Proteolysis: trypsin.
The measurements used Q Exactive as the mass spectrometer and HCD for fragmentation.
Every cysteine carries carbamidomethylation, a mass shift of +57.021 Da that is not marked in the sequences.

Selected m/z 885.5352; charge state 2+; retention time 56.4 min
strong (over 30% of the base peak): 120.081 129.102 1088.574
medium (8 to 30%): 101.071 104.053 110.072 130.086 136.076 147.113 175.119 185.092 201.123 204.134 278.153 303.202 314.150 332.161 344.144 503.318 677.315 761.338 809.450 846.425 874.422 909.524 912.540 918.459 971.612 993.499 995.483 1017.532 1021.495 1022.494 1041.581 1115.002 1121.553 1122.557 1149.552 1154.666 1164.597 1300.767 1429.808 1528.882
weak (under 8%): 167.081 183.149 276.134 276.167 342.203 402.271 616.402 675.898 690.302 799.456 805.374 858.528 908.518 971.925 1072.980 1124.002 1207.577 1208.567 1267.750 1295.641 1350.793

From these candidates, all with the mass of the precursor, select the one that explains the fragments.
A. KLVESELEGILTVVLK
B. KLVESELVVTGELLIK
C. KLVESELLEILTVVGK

Best fit: C
Totals of matched b and y ions: 6 for A, 6 for B and 16 for C.

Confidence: high, 99%
Peak identities:
ion	m/z
y1-H2O	129.102
y1-NH3	130.086
y1	147.113
y2	204.134
y3	303.202
internal-LVE	342.203
y4	402.271
y5	503.318
y6	616.402
b12-H2O^2	675.898
b7	799.456
y8	858.528
b8	912.540
y9	971.612
b9	1041.581
b10	1154.666
b11	1267.750
y12	1300.767
b12-H2O	1350.793
y13	1429.808
y14	1528.882